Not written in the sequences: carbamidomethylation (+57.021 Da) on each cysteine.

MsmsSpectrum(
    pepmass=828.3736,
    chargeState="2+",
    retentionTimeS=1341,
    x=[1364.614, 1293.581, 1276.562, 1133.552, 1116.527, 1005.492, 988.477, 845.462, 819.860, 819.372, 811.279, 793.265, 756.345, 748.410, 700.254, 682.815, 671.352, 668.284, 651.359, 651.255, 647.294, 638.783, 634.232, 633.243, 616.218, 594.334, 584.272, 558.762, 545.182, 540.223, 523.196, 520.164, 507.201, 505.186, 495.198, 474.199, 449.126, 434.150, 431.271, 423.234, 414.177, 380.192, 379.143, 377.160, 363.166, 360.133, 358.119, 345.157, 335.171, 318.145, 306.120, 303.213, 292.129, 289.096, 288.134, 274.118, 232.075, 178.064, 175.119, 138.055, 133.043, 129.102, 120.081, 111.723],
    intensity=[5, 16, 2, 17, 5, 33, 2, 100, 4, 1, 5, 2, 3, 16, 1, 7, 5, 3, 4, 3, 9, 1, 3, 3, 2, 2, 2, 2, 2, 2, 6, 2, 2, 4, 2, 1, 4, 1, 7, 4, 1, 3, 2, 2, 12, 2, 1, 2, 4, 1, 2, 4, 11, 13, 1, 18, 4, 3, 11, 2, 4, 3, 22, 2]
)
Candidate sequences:
#1 GSFACQCPPGYQKR 99%
Mods: only the fixed ones | Elemental formula: C70H106N22O21S2 | Mass error: -1.1 ppm | Backbone bonds with an ion: 12 of 13 | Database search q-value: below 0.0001 | Protein match: EGF-containing fibulin-like extracellular matrix protein 1 (EFEMP1, Q12805) | Protein positions: 195-208 | Protein's organism: Homo sapiens
Matched peaks: imm F = 120.081, imm C(cam) = 133.043, y1 = 175.119, internal AC = 232.075, b3-18 = 274.118, internal CQ = 289.096, b3 = 292.129, y2 = 303.213, internal PGY = 318.145, a4 = 335.171, b4-18 = 345.157, internal ACQ = 360.133, b4 = 363.166, internal FAC = 379.143, y7^2+ = 423.234, y3 = 431.271, internal CQC = 449.126, a5 = 495.198, b5-18 = 505.186, internal FACQ = 507.201, internal ACQC = 520.164, b5 = 523.196, y9-17^2+ = 558.762, y4 = 594.334, b6-18 = 633.243, b6-17 = 634.232, y10-17^2+ = 638.783, y10^2+ = 647.294, b6 = 651.255, y5 = 651.359, internal PPGYQK = 671.352, y11^2+ = 682.815, y6 = 748.410, y12^2+ = 756.345, b7 = 811.279, precursor-18^2+ = 819.372, precursor-17^2+ = 819.860, y7 = 845.462, y8 = 1005.492, y9-17 = 1116.527, y9 = 1133.552, y10-17 = 1276.562, y10 = 1293.581, y11 = 1364.614

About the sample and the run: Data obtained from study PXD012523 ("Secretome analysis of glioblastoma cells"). Taxonomy: Homo sapiens. Sample details: strain: LN308 glioblastoma cell line; material: conditioned medium (secretome); medium: serum-free DMEM; extract: ethanol-precipitated proteins, tryptic digest. Protease: trypsin. MS instrument: Q Exactive | fragmentation: HCD.